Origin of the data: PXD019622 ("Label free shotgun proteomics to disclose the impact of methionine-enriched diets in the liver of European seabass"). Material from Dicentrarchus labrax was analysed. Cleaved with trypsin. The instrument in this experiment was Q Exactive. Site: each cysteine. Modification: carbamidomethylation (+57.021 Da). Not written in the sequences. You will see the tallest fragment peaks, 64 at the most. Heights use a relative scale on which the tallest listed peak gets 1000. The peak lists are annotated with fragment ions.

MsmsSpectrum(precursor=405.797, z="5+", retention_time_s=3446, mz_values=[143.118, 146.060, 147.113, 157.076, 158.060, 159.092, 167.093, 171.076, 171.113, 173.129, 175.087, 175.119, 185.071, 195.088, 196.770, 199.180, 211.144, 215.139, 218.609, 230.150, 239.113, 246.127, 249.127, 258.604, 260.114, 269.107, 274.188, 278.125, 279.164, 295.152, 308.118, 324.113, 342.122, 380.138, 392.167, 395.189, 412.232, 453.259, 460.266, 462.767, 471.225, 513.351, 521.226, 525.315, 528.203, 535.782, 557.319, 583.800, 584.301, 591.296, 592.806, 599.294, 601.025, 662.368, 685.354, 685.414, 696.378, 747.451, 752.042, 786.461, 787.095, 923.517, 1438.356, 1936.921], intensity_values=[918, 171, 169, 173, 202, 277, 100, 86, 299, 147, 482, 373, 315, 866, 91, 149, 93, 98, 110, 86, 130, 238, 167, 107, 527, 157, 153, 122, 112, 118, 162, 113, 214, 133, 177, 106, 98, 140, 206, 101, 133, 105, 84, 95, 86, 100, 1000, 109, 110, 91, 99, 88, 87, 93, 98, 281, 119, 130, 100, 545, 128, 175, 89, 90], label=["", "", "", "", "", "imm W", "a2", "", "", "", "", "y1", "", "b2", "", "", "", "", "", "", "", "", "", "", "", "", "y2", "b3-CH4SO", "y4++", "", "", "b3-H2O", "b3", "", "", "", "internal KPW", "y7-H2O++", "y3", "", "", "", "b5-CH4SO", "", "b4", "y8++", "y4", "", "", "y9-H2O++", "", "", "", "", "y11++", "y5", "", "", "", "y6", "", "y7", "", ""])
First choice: HGM[Oxidation]WGAGLEM[Oxidation]HTKPWVR
Probability: 99%
PTMs: oxidation on M3 and oxidation on M10; Monoisotopic mass: 2023.9509 Da; Cleavages seen: 12 of 16